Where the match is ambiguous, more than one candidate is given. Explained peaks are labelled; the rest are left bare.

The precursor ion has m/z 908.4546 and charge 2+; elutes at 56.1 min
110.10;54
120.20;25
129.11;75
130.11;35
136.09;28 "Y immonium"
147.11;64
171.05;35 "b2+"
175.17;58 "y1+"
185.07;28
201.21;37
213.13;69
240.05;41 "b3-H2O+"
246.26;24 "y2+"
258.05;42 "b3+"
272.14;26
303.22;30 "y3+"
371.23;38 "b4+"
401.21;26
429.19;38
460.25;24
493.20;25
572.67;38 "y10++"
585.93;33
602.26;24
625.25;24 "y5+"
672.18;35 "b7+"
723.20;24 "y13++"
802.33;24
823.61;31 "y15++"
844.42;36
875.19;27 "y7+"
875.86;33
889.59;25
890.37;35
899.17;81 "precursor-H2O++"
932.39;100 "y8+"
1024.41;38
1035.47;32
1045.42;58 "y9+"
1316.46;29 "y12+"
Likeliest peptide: VASLEGDVLGSYQH(cam)GAR [moderate, 70%] / anything else [very low, 30%]

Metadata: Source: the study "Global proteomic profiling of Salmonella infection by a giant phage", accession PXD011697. The biological material was derived from Salmonella phage SPN3US. Conditions of this sample: material: cells; medium: M9CA medium with glucose. Digested with trypsin. Spectrometer: Orbitrap Fusion Lumos. Expect fragment mass errors of up to 0.5 m/z.